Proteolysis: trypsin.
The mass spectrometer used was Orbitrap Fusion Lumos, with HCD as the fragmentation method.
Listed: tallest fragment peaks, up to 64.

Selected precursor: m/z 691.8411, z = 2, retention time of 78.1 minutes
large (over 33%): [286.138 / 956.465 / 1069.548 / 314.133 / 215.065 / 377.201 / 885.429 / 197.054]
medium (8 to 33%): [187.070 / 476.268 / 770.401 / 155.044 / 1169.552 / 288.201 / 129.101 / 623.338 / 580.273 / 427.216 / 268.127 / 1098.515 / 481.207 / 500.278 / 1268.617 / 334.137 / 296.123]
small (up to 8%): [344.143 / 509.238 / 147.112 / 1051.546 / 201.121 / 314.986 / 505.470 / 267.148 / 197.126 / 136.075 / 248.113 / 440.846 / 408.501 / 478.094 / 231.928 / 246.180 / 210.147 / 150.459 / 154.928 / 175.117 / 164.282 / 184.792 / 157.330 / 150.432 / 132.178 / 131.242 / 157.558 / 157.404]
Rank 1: (+42.01)-DGVIADFFVTEK (moderate, 75%) or another sequence or form (very low, 25%)
Fragment annotation:
286.138  a3
956.465  y8
1069.548  y9
314.133  b3
215.065  b2
377.201  y3
885.429  y7
197.054  b2-H2O
187.070  a2
476.268  y4
770.401  y6
129.101  y1-H2O
623.338  y5
427.216  b4
481.207  int ADFF
334.137  int ADF
296.123  b3-H2O
509.238  int DFFV
147.112  y1
1051.546  y9-H2O
201.121  int VT